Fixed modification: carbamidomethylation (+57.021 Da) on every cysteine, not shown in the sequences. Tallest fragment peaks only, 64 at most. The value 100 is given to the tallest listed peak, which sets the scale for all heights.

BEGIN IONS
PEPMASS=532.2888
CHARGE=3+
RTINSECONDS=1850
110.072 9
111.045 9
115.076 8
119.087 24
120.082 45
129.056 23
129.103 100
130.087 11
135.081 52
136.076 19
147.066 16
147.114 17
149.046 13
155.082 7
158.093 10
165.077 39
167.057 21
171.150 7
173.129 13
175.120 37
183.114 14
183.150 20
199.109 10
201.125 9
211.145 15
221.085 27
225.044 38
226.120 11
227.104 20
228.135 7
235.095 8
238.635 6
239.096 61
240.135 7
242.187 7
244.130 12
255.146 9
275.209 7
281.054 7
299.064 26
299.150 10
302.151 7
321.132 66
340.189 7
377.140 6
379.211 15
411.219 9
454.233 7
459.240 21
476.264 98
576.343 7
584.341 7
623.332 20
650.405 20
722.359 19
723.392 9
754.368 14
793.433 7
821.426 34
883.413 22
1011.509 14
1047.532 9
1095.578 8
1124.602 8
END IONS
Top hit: LNDKLKEMFPGFR - secure
Modified residues: none; Formula: C73H115N19O19S; From protein: Sorting nexin-16 (Snx16, Q8C080); Residues: 151-163; Measured neutral mass: 1593.845 Da
Annotated peaks:
F immonium 120.08
y1-NH3 158.09
y1 175.12
b2 228.14
y4^2 238.64
internal-FPG 302.15
y3 379.21
b4-NH3 454.23
y4-NH3 459.24
y4 476.26
b5 584.34
y5 623.33
y6 754.37
y7 883.41
y8 1011.51
y9 1124.60

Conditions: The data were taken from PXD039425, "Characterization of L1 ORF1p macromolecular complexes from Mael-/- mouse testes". Sample species: Mus musculus. Anti-ORF1p antibody on Dynabeads M-270 Epoxy, testis extracts; beads dissolved in SDS/DTT, in-solution trypsin digestion, desalting; nanoLC (UltiMate 3000, PicoFrit C18, 3-36% acetonitrile) on Q Exactive; Proteome Discoverer SEQUEST, PSM counts. Recorded for this sample: strain: C57BL/6; material: testis extract; genotype: Mael knockout; time: 3 months of age; treatment: anti-ORF1p immunoprecipitation; rnase treatment: none. Enzyme used for proteolysis: trypsin. The measurements used Q Exactive as the mass spectrometer and HCD for fragmentation.